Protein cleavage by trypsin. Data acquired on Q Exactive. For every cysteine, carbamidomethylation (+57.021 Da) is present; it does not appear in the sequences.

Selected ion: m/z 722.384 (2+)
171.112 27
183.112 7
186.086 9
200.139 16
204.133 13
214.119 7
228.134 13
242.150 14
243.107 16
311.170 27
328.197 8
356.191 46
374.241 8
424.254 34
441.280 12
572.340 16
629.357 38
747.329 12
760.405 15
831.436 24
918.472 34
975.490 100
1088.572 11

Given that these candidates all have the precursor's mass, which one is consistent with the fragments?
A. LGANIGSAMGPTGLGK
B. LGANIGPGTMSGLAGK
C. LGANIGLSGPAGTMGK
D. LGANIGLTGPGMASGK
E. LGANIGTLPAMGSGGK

A, peptide LGANIGSAMGPTGLGK. Matched ions (b and y): 12 for A, 7 for B, 7 for C, 7 for D and 7 for E.

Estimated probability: 0.99
Identified fragments:
m/z 204.13: y2
m/z 374.24: y4
m/z 572.34: y6
m/z 629.36: y7
m/z 760.41: y8
m/z 831.44: y9
m/z 918.47: y10
m/z 975.49: y11
m/z 1088.57: y12
m/z 171.11: b2
m/z 242.15: b3
m/z 356.19: b4
m/z 328.20: a4
m/z 186.09: int(AN)
m/z 200.14: int(NI-CO)
m/z 228.13: int(NI)
m/z 243.11: int(GAN)